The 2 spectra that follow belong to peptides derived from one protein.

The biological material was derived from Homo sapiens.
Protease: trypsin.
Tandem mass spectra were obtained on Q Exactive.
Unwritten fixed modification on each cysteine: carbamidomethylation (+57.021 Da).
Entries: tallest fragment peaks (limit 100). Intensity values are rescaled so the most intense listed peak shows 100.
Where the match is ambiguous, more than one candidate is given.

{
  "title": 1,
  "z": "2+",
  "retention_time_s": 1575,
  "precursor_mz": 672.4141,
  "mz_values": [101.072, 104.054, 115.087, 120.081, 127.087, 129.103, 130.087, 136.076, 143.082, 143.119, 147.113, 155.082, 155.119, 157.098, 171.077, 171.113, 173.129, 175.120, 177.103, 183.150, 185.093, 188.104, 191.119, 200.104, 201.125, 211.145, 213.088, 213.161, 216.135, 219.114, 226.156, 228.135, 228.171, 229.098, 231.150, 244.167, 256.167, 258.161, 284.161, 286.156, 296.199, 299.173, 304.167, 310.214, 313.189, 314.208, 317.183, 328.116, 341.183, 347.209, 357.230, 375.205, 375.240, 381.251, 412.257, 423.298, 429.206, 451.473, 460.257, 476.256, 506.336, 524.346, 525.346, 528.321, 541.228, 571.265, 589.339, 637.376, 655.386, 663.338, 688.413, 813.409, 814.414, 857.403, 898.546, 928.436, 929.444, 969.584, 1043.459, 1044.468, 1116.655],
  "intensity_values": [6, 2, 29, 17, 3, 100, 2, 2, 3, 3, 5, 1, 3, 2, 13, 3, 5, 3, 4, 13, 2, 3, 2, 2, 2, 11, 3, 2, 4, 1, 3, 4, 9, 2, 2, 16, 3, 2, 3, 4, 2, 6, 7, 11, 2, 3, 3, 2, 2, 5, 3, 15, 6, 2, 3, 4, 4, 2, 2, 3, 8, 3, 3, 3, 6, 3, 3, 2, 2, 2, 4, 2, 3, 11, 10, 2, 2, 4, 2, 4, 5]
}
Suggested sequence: VKFAPIVLTMPK
Match confidence: 99%
Assignments:
| m/z | ion |
|---|---|
| 104.05 | immonium M |
| 120.08 | immonium F |
| 129.10 | y1-H2O |
| 130.09 | y1-NH3 |
| 147.11 | y1 |
| 211.15 | b2-NH3 |
| 226.16 | y2-H2O |
| 228.17 | b2 |
| 244.17 | y2 |
| 296.20 | VLT-H2O internal |
| 310.21 | PIV internal |
| 314.21 | VLT internal |
| 347.21 | KFA internal |
| 357.23 | b3-H2O |
| 375.21 | y3 |
| 375.24 | b3 |
| 381.25 | APIV internal |
| 423.30 | PIVL internal |
| 476.26 | y4 |
| 524.35 | PIVLT internal |
| 589.34 | y5 |
| 655.39 | PIVLTM internal |
| 688.41 | y6 |
| 898.55 | y8 |
| 969.58 | y9 |
| 1116.66 | y10 |

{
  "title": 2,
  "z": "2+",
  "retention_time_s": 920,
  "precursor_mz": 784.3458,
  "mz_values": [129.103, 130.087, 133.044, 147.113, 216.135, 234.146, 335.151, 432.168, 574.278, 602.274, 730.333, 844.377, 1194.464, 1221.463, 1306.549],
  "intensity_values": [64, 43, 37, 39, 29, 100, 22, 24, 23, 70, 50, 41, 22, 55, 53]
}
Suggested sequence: CRDAVQNCCGISK
Match confidence: 99%
Assignments:
| m/z | ion |
|---|---|
| 129.10 | y1-H2O |
| 130.09 | y1-NH3 |
| 133.04 | a1 |
| 147.11 | y1 |
| 216.14 | y2-H2O |
| 234.15 | y2 |
| 432.17 | b3 |
| 574.28 | a5 |
| 602.27 | b5 |
| 730.33 | b6 |
| 844.38 | b7 |
| 1221.46 | b10 |

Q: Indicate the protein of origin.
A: Cartilage intermediate layer protein 1 (CILP, O75339).

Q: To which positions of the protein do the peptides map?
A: VKFAPIVLTMPK (280-291), CRDAVQNCCGISK (447-459).

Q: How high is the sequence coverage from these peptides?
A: 25 out of 1184 residues (2%).